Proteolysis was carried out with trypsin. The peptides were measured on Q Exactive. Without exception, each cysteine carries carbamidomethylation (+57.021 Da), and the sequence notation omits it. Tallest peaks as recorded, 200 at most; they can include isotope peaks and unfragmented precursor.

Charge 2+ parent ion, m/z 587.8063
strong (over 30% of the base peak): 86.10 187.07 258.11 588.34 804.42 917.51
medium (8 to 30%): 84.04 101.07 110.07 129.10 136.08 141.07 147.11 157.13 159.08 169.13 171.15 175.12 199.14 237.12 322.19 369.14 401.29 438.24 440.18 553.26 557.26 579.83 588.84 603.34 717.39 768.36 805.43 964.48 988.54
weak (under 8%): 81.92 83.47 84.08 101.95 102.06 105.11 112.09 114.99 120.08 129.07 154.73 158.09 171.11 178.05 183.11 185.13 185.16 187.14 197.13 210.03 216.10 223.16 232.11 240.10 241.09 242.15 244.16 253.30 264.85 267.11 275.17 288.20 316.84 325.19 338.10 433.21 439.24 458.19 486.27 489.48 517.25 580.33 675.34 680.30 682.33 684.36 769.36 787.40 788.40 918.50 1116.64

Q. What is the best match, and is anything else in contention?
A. GEALSNSDLIR
Reliability: very high, 99%

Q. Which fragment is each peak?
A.
m/z 84.04: imm E-18
m/z 86.10: imm L/I
m/z 102.06: imm E
m/z 112.09: imm R-17
m/z 157.13: int AL-28
m/z 158.09: y1-17
m/z 159.08: a2
m/z 175.12: y1
m/z 185.13: int AL
m/z 187.07: b2
m/z 240.10: b3-18
m/z 258.11: b3
m/z 288.20: y2
m/z 401.29: y3
m/z 603.34: y5
m/z 717.39: y6
m/z 787.40: y7-17
m/z 788.40: y7-17 isotope
m/z 804.42: y7
m/z 805.43: y7 isotope
m/z 917.51: y8
m/z 988.54: y9

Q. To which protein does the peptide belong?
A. Ubiquitin carboxyl-terminal hydrolase (FUG_LOCUS331750, A0A4E9E9R6, Gibberella zeae), residues 132 to 142.

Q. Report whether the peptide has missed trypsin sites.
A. There are none.

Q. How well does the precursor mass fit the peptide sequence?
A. The calculated m/z is 587.8068, so the error is -0.8 ppm.